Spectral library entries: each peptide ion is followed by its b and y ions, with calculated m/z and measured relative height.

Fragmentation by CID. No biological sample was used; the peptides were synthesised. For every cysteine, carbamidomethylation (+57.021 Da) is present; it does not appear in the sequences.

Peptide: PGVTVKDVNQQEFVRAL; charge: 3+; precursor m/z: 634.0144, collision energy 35
203.14: 2 (y2)
229.66: 3 (y4^2)
254.15: 12 (b3)
303.19: 12 (y5^2)
349.20: 3 (b7^2)
355.20: 10 (b4)
359.24: 35 (y3)
398.73: 2 (b8^2)
431.74: 4 (y7^2)
454.27: 26 (b5)
455.75: 10 (b9^2)
458.31: 28 (y4)
495.77: 7 (y8^2)
519.78: 18 (b10^2)
552.79: 7 (y9^2)
582.36: 10 (b6)
583.81: 23 (b11^2)
602.33: 9 (y10^2)
605.38: 80 (y5)
648.33: 12 (b12^2)
659.84: 2 (y11^2)
697.39: 11 (b7)
721.87: 14 (b13^2)
723.89: 34 (y12^2)
734.42: 84 (y6)
771.40: 11 (b14^2)
773.42: 31 (y13^2)
796.46: 14 (b8)
823.95: 100 (y14^2)
849.45: 15 (b15^2)
862.48: 39 (y7)
873.48: 47 (y15^2)
884.97: 28 (b16^2)
901.99: 58 (y16^2)
910.50: 30 (b9)
990.54: 6 (y8)
1038.56: 11 (b10)
1104.58: 3 (y9)
1166.62: 1 (b11)
1203.65: 2 (y10)
1318.68: 2 (y11)

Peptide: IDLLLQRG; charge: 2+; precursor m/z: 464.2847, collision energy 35
229.12: 23 (b2)
232.14: 9 (y2)
342.20: 43 (b3)
350.23: 14 (y6^2)
360.20: 52 (y3)
426.77: 51 (b7^2)
455.29: 63 (b4)
473.28: 100 (y4)
568.37: 22 (b5)
586.37: 39 (y5)
696.43: 5 (b6)
699.45: 44 (y6)
814.48: 8 (y7)

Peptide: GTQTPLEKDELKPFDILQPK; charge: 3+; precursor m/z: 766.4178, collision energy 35
244.17: 7 (y2)
287.14: 1 (b3)
372.22: 3 (y3)
388.18: 8 (b4)
428.23: 2 (b8^2)
430.75: 1 (y7^2)
479.27: 16 (y8^2)
485.24: 3 (b5)
543.32: 8 (y9^2)
598.32: 18 (b6)
599.86: 16 (y10^2)
664.38: 10 (y11^2)
670.86: 18 (b12^2)
713.42: 20 (y6)
719.38: 5 (b13^2)
721.90: 8 (y12^2)
727.36: 8 (b7)
785.95: 3 (y13^2)
850.43: 22 (b15^2)
855.46: 2 (b8)
860.49: 4 (y7)
906.97: 6 (b16^2)
955.54: 100 (y16^2)
957.54: 100 (y8)
963.51: 6 (b17^2)
970.48: 11 (b9)
1006.06: 37 (y17^2)
1027.54: 33 (b18^2)
1070.09: 3 (y18^2)
1076.07: 3 (b19^2)
1085.64: 8 (y9)
1099.53: 14 (b10)
1120.61: 1 (y19^2)
1198.72: 2 (y10)
1212.61: 25 (b11)
1327.76: 2 (y11)
1340.71: 6 (b12)

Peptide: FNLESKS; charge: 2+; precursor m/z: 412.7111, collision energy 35
234.14: 8 (y2)
262.12: 72 (b2)
282.16: 3 (y5^2)
321.18: 30 (y3)
360.19: 18 (b6^2)
375.20: 18 (b3)
450.22: 32 (y4)
504.25: 11 (b4)
563.30: 100 (y5)
591.28: 7 (b5)
677.35: 11 (y6)
719.37: 16 (b6)

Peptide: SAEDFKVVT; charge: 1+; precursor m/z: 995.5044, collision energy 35
403.15: 1 (b4)
446.30: 2 (y4)
550.21: 10 (b5)
593.37: 4 (y5)
678.31: 11 (b6)
708.39: 2 (y6)
777.38: 67 (b7)
837.44: 1 (y7)
876.45: 100 (b8)

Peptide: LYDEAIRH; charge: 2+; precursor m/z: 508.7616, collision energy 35
156.08: 13 (y1)
248.65: 45 (y4^2)
277.15: 18 (b2)
312.18: 23 (y2)
313.17: 4 (y5^2)
370.69: 21 (y6^2)
392.18: 19 (b3)
425.26: 24 (y3)
431.23: 2 (b7^2)
452.22: 38 (y7^2)
496.30: 26 (y4)
521.22: 2 (b4)
592.26: 7 (b5)
625.34: 28 (y5)
705.35: 4 (b6)
740.37: 100 (y6)
861.45: 45 (b7)
903.43: 6 (y7)

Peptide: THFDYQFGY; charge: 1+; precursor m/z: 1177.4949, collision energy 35
386.17: 7 (y3)
501.21: 14 (b4)
514.23: 1 (y4)
664.27: 25 (b5)
677.29: 3 (y5)
792.32: 66 (y6)
939.39: 100 (y7)
996.42: 42 (b8)
1076.45: 5 (y8)

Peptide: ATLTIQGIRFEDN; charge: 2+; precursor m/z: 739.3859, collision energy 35
248.09: 10 (y2)
377.13: 4 (y3)
387.22: 7 (b4)
477.79: 2 (b9^2)
500.31: 12 (b5)
524.20: 39 (y4)
546.28: 2 (y9^2)
551.32: 2 (b10^2)
596.80: 5 (y10^2)
615.85: 12 (b11^2)
628.37: 12 (b6)
653.34: 19 (y11^2)
673.36: 52 (b12^2)
680.30: 100 (y5)
685.39: 6 (b7)
793.38: 11 (y6)
798.47: 24 (b8)
850.41: 64 (y7)
954.57: 77 (b9)
978.46: 59 (y8)
1091.55: 15 (y9)
1101.64: 16 (b10)
1192.60: 13 (y10)
1230.68: 36 (b11)
1345.71: 5 (b12)

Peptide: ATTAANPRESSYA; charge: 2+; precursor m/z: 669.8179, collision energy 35
253.12: 13 (y2)
340.15: 7 (y3)
345.18: 5 (b4)
416.21: 15 (b5)
427.18: 3 (y4)
456.73: 5 (b9^2)
462.21: 2 (y8^2)
497.73: 7 (y9^2)
500.25: 2 (b10^2)
530.26: 21 (b6)
533.25: 5 (y10^2)
543.76: 7 (b11^2)
556.22: 11 (y5)
583.78: 59 (y11^2)
625.29: 72 (b12^2)
627.31: 10 (b7)
634.30: 21 (y12^2)
712.33: 7 (y6)
783.41: 7 (b8)
809.38: 100 (y7)
912.45: 5 (b9)
923.42: 75 (y8)
994.46: 39 (y9)
999.49: 13 (b10)
1065.50: 18 (y10)
1086.52: 23 (b11)
1166.54: 5 (y11)

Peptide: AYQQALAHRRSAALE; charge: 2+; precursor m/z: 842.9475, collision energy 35
261.14: 2 (y2)
363.17: 11 (b3)
403.22: 4 (y4)
470.26: 4 (y8^2)
490.25: 4 (y5)
491.22: 11 (b4)
505.78: 4 (y9^2)
520.28: 7 (b9^2)
562.26: 33 (b5)
597.84: 11 (y11^2)
598.33: 38 (b10^2)
641.84: 9 (b11^2)
646.35: 64 (y6)
661.87: 29 (y12^2)
675.35: 13 (b6)
677.36: 33 (b12^2)
712.88: 62 (b13^2)
725.90: 11 (y13^2)
746.38: 36 (b7)
769.42: 100 (b14^2)
802.45: 11 (y7)
807.43: 9 (y14^2)
883.44: 24 (b8)
939.51: 11 (y8)
1010.55: 11 (y9)
1039.54: 31 (b9)
1123.63: 7 (y10)
1194.67: 7 (y11)
1195.64: 2 (b10)

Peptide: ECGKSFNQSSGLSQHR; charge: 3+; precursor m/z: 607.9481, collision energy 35
175.12: 4 (y1)
264.14: 11 (y4^2)
290.08: 7 (b2)
312.18: 21 (y2)
320.68: 7 (y5^2)
349.19: 21 (y6^2)
392.71: 25 (y7^2)
412.17: 11 (b7^2)
436.22: 25 (y8^2)
440.24: 29 (y3)
475.20: 4 (b4)
476.20: 4 (b8^2)
500.25: 7 (y9^2)
519.72: 7 (b9^2)
527.27: 100 (y4)
557.27: 18 (y10^2)
562.23: 4 (b5)
591.75: 11 (b11^2)
630.81: 11 (y11^2)
640.35: 25 (y5)
648.29: 4 (b12^2)
674.32: 64 (y12^2)
691.80: 14 (b13^2)
697.37: 79 (y6)
738.37: 7 (y13^2)
766.88: 96 (y14^2)
784.41: 79 (y7)
823.34: 7 (b7)
824.36: 21 (b15^2)
846.90: 4 (y15^2)
871.44: 46 (y8)
951.40: 4 (b8)
1038.43: 4 (b9)